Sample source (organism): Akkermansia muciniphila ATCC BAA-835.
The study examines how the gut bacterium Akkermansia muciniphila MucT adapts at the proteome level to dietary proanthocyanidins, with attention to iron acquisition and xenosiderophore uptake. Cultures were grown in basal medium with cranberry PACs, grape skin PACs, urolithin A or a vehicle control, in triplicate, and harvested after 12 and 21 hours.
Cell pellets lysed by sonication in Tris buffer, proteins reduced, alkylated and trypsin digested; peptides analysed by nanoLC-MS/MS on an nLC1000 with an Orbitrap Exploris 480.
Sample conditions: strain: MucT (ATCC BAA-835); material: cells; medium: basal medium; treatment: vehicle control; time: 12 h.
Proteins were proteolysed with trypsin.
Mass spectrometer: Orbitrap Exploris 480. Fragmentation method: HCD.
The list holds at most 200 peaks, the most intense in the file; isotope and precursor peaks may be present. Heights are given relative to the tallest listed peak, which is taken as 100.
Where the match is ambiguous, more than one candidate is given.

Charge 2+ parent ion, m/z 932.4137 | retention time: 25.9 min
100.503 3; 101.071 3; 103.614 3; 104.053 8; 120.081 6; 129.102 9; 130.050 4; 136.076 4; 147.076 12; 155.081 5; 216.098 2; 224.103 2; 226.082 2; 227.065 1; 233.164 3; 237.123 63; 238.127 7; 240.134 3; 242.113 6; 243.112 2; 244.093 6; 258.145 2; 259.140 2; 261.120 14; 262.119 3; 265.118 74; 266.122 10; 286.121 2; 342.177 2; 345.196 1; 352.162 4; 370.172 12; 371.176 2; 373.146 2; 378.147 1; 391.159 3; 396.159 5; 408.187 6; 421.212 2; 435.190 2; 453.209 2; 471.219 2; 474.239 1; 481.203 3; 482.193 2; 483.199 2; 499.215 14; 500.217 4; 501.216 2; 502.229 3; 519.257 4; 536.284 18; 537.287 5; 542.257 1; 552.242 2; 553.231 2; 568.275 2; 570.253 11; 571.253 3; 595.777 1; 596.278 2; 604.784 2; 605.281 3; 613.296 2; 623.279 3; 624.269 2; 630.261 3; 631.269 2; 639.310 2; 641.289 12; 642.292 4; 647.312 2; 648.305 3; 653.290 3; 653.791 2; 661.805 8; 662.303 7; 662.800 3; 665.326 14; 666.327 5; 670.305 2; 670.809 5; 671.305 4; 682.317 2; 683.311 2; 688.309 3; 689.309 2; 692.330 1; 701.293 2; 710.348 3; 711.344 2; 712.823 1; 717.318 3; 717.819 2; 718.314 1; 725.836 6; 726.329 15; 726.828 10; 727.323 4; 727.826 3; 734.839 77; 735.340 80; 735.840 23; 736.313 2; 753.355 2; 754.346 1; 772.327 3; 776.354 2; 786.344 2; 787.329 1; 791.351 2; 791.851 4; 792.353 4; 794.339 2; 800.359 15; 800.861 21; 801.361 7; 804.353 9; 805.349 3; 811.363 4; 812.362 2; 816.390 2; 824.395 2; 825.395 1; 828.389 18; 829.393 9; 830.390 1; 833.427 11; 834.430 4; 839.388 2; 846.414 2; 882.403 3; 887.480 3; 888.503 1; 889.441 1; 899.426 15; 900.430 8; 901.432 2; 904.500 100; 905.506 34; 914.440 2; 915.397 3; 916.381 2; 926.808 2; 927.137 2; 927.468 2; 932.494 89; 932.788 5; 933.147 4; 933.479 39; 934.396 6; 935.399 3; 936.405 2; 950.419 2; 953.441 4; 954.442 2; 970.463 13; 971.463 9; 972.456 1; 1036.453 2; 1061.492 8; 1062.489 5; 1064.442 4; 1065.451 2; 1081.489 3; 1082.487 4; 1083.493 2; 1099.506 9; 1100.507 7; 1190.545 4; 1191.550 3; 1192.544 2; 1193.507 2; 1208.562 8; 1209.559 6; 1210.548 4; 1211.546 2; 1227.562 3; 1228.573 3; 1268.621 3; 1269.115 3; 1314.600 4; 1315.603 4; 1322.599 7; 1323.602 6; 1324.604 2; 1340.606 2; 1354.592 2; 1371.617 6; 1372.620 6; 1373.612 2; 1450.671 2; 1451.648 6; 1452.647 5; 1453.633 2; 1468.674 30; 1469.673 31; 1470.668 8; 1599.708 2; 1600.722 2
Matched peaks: y1 147.076, y2 261.120, y3 408.187, y4 536.284, y5 665.326, y6 828.389, y7 899.426, y8 970.463, y9 1099.506, y10 1227.562, y11 1314.600, y12 1371.617, y13 1468.674, y13 2+ 734.839, y14 1599.708, y14 2+ 800.359, b2 265.118, b3 396.159, y1-NH3 130.050, y2-NH3 244.093, y3-NH3 391.159, y4-NH3 519.257, y5-H2O 647.312, y5-NH3 648.305, y6-NH3 811.363, y7-NH3 882.403, y8-NH3 953.441, y9-H2O 1081.489, y9-NH3 1082.487, y10-H2O 2+ 605.281, y12-NH3 1354.592, y13-H2O 1450.671, y13-NH3 1451.648, y13-H2O 2+ 725.836, y13-NH3 2+ 726.329, y14-H2O 2+ 791.351, y14-NH3 2+ 791.851, b3-H2O 378.147, a2 237.123, internal PG 155.081, internal SQ 216.098, internal PGS-H2O 224.103, internal EK-H2O 240.134, internal PGS 242.113, internal EK 258.145, internal FN 262.119, internal MPG 286.121, internal PGSQ 370.172, internal EAAY 435.190, internal PGSQE 499.215, internal YEKF 568.275, internal PGSQEA 570.253, Q immonium 101.071, M immonium 104.053, F immonium 120.081, Y immonium 136.076, a2 13C 238.127, b2 13C 266.122, internal PGSQ 13C 371.176, internal PGSQE 13C 500.217, internal PGSQE 13C2 501.216, y4 13C 537.287, internal PGSQEA 13C 571.253, y5 13C 666.327, y13-NH3 2+ 13C 726.828, y13-NH3 2+ 13C2 727.323, y13-NH3 2+ 13C3 727.826, y13 2+ 13C 735.340, y13 2+ 13C2 735.840, y14-NH3 2+ 13C 792.353, y14 2+ 13C 800.861, y14 2+ 13C2 801.361, y6-NH3 13C 812.362, y6 13C 829.393, y6 13C2 830.390, y7 13C 900.430, y7 13C2 901.432, y8-NH3 13C 954.442, y8 13C 971.463, y9-NH3 13C 1083.493, y9 13C 1100.507, y10 13C 1228.573, y11 13C 1315.603, y12 13C 1372.620, y12 13C2 1373.612, y13-NH3 13C 1452.647, y13 13C 1469.673, y13 13C2 1470.668, y14 13C 1600.722
Peptide call: TYMPGSQEAAYEKFNQ
Probability correct: 99%
Mods: none
Chemical formula: C82H118N20O28S
Calculated mass: 1862.8145 Da
Matched intensity: 60%
Backbone bonds with an ion: 14 of 15
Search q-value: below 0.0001
Source protein: L-fuculokinase (fucK, B2UN37)
Location: 459-474
Species: Akkermansia muciniphila
Neutral mass: 1862.813 Da